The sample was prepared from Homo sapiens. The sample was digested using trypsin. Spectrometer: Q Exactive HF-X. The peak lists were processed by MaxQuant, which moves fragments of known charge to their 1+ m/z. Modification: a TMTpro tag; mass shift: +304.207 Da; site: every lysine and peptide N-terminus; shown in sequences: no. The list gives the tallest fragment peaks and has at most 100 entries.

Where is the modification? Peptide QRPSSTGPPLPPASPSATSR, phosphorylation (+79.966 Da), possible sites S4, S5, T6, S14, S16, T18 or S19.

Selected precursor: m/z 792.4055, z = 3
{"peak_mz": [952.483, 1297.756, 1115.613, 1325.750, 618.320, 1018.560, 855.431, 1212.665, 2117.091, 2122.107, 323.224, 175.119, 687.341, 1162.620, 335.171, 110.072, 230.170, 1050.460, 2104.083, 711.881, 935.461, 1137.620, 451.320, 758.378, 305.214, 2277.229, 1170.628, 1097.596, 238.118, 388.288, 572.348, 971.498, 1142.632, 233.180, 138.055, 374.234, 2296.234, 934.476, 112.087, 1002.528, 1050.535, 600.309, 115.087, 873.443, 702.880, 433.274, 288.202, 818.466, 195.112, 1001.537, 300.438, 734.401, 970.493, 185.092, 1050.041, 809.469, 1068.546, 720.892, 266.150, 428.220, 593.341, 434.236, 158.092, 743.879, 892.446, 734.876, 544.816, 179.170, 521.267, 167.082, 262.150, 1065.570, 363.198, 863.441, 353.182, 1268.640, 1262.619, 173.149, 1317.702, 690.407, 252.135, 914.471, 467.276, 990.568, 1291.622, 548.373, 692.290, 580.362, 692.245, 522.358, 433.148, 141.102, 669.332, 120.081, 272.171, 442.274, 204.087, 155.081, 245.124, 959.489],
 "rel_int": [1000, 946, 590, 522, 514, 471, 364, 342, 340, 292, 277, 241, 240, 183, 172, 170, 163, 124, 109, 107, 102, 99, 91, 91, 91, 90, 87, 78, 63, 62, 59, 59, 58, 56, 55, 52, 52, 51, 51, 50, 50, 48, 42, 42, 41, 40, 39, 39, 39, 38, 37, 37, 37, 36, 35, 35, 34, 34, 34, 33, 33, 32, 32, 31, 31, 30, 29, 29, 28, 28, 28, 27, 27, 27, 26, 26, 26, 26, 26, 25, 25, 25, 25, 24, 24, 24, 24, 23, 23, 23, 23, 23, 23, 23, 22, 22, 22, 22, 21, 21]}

ion(s): y5 at 521.267 and y6 at 618.320 | fits: S14 | does not fit: S16. A fit to y4 at 434.236, y6 at 618.320 and b16++ at 971.498 is obtained with S14 and not with T18. Compatible with y4 at 434.236, y6 at 618.320 and b16++ at 971.498: S14. Not compatible: S19. QRPSSTGPPLPPAS[Phospho]PSATSR, modified at S14.

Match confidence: 0.99
Annotation:
| m/z | ion |
|---|---|
| 952.483 | y10-H3PO4 |
| 1297.756 | a10 |
| 1115.613 | b8 |
| 1325.750 | b10 |
| 618.320 | y6 |
| 1018.560 | b7 |
| 855.431 | y9-H3PO4 |
| 1212.665 | b9 |
| 175.119 | y1 |
| 687.341 | y7-H3PO4 |
| 1162.620 | y12-H3PO4 |
| 1050.460 | y10 |
| 305.214 | whole tag |
| 1097.596 | b8-H2O |
| 572.348 | b2-NH3 |
| 971.498 | b16++ |
| 112.087 | immonium R-NH3 |
| 600.309 | y6-H2O |
| 433.274 | b1 |
| 195.112 | int(PP) |
| 1001.537 | b7-NH3 |
| 185.092 | int(PS) |
| 266.150 | int(PPA) |
| 428.220 | y9-H3PO4++ |
| 434.236 | y4 |
| 158.092 | y1-NH3 |
| 521.267 | y5 |
| 167.082 | int(PS-H2O) |
| 262.150 | y2 |
| 1065.570 | y11-H3PO4 |
| 363.198 | y3 |
| 353.182 | int(TGPP) |
| 252.135 | y5-H2O++ |
| 990.568 | a7 |
| 433.148 | int(PPAS[Phospho]) |
| 155.081 | int(GP) |
| 245.124 | y2-NH3 |